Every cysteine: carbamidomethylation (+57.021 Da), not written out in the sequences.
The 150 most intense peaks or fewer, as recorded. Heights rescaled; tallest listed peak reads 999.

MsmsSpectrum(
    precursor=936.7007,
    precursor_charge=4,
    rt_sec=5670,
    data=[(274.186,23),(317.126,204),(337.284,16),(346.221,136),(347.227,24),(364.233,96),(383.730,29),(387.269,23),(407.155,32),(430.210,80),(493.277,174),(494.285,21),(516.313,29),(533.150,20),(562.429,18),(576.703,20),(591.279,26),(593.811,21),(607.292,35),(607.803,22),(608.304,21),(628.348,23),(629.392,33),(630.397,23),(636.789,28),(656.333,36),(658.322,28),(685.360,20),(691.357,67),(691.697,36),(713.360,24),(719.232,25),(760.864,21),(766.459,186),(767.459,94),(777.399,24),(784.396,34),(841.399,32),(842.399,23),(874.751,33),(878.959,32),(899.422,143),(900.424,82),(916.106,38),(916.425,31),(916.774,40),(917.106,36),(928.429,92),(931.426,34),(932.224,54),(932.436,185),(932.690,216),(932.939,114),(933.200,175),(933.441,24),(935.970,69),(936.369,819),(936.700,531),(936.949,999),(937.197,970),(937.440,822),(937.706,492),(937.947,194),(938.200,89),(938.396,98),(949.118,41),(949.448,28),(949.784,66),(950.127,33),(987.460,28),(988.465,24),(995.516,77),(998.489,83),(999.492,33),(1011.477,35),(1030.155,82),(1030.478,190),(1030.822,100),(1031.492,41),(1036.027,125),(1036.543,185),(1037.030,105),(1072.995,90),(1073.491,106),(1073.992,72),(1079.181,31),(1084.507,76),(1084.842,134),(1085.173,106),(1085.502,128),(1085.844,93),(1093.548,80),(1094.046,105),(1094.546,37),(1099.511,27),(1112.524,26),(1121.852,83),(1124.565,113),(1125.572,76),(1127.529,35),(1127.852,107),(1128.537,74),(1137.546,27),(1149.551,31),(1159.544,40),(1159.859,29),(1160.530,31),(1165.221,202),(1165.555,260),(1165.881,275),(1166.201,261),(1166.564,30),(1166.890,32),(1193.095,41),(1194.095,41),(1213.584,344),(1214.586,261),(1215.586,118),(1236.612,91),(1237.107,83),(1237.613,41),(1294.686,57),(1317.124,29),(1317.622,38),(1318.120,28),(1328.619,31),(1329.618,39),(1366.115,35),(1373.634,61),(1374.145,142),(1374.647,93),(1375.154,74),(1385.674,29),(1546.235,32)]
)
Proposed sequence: HLLEYGADVNCSAQDGTRPLHDAVENDHLEIVR (99%)
Mods: only the fixed ones; Chemical formula: C158H247N49O55S; Calculated monoisotopic mass: 3742.7758 Da; Error: -0.6 ppm; Share of listed intensity explained: 53%; Protein: BCL-6 corepressor (BCOR, Q6W2J9); Organism: Homo sapiens; Order not fixed by the main ion series: H1-L2, A13-Q14, G16-R18, P19-L20, H21-D22, A23-V24, N26-D27, V32-R33
Ion assignments: 274.186 y2 +VR | 387.269 y3 +I | 516.313 y4 +E | 629.392 y5 +L | 766.459 y6 +H | 383.730 y6^2 | 995.516 y8 +ND | 1124.565 y9 +E | 1294.686 y11 +AV | 878.959 y15^2 | 1036.027 y18^2 +GTR | 1093.548 y19^2 +D | 1193.095 y21^2 +AQ | 1236.612 y22^2 +S | 1373.634 y24^2 +NC | 916.106 y24^3 | 949.118 y25^3 +V | 987.460 y26^3 +D | 1030.155 y28^3 +GA | 1084.507 y29^3 +Y | 1127.529 y30^3 +E | 1165.221 y31^3 +L | 364.233 b3 +HLL | 493.277 b4 +E | 656.333 b5 +Y | 713.360 b6 +G | 784.396 b7 +A | 899.422 b8 +D | 998.489 b9 +V | 1112.524 b10 +N | 636.789 b11^2 +C | 1099.511 b20^2 | 346.221 b3-18 | 1159.544 b21-17^2 | 1366.115 b25-18^2 | 628.348 a5 | 685.360 a6 | 932.436 p-17^4 | 936.700 p^4 | 407.155 internal YGAD | 347.227 b3-18 13C | 494.285 b4 13C | 630.397 y5 13C | 767.459 y6 13C | 900.424 b8 13C | 932.690 p-17^4 13C | 932.939 p-17^4 13C2 | 936.949 p^4 13C | 937.197 p^4 13C2 | 949.448 y25^3 13C | 949.784 y25^3 13C2 | 999.492 b9 13C | 1084.842 y29^3 13C | 1085.173 y29^3 13C2 | 1085.502 y29^3 13C3 | 1094.046 y19^2 13C | 1094.546 y19^2 13C2 | 1125.572 y9 13C | 1165.555 y31^3 13C | 1165.881 y31^3 13C2 | 1237.107 y22^2 13C | 1237.613 y22^2 13C2 | 1374.145 y24^2 13C | 1374.647 y24^2 13C2 | 1375.154 y24^2 13C3
Probably co-isolated: NMAILDPPDADHLYSAK/2 at m/z 935.96, with 317.126 b3 | 430.210 b4 | 658.322 b6 | 1213.584 y11

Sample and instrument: Source species: Homo sapiens. The sample: strain: K562; treatment: none (nuclear proteome); extract: nuclear extract, FASP digest; method: label-free, SAX fractionation; fraction: SAX pH 4. The sample was digested using trypsin. Ion dissociation was performed by HCD.